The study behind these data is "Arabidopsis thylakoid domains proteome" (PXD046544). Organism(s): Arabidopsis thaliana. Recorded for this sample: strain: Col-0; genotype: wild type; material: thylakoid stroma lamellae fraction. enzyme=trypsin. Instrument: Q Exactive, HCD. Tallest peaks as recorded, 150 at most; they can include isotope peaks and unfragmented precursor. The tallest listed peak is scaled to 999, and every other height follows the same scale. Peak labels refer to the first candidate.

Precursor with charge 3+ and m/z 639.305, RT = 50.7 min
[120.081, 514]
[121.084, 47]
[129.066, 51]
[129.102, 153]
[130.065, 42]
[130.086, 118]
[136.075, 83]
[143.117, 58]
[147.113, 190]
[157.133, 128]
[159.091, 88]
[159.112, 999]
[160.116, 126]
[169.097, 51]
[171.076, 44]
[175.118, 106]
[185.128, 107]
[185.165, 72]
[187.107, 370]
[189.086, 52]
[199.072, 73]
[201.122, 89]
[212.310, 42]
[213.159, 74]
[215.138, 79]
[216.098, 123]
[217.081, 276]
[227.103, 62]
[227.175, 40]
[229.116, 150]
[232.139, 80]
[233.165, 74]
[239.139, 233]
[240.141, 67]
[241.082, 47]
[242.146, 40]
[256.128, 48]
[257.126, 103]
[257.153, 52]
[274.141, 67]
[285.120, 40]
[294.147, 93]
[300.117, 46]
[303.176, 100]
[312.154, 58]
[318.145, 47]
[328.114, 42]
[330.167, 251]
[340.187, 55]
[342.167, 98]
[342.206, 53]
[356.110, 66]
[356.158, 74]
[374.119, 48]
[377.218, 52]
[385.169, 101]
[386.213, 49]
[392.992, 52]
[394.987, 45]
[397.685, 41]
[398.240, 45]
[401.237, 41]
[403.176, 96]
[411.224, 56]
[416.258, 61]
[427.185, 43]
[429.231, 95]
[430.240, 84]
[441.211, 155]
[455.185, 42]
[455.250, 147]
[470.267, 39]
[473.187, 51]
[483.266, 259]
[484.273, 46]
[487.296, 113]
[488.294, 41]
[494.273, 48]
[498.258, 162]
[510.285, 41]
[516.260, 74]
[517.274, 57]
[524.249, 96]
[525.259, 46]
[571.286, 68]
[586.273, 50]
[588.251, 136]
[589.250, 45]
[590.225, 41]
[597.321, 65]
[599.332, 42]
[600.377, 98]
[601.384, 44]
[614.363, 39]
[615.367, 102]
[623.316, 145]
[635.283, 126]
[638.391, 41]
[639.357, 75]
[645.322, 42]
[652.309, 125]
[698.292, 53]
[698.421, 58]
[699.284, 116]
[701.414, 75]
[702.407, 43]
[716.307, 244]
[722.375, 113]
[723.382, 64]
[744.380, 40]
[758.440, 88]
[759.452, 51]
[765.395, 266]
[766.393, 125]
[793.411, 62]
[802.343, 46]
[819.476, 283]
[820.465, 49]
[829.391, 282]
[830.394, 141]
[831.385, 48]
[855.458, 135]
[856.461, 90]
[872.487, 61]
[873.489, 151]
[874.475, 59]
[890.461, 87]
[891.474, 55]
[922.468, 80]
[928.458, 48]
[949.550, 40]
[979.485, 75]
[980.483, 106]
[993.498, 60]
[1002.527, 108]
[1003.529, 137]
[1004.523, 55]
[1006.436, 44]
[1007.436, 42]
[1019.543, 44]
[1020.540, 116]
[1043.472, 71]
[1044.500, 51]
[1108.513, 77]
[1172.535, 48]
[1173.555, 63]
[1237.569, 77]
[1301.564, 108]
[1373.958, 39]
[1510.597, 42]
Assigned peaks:
y1 147.113
y2 294.147
y3 441.211
y4 588.251
y5 716.307
y6 829.391
y7 928.458
y8 1043.472
y9 1172.535
y10 1301.564
b2 187.107
b3 274.141
b4 403.176
b5 516.260
b7 744.380
y1-H2O 129.102
y1-NH3 130.086
y3-CH4SO 377.218
y4-CH4SO 524.249
y5-CH4SO 652.309
y5-NH3 699.284
y6-CH4SO 765.395
y8-CH4SO 979.485
y10-CH4SO 1237.569
b2-H2O 169.097
b3-H2O 256.128
b4-H2O 385.169
b5-H2O 498.258
b6-H2O 597.321
a2 159.112
int SEL-H2O 312.154
int SEL 330.167
int EED 374.119
int VSEL 429.231
int VEED 473.187
Imm-F 120.081
Imm-F isotope 121.084
a2 isotope 160.116
y4 isotope 589.250
y6-CH4SO isotope 766.393
y6 isotope 830.394
Peptide candidates:
- SVSELVEEDVLQM[+15.9949]FM[+15.9949]K (confidence 99%)
Mods: oxidation on M13 and oxidation on M15 | Chemical formula: C82H134N18O30S2 | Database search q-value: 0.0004 | Order taken from the database: S1-V2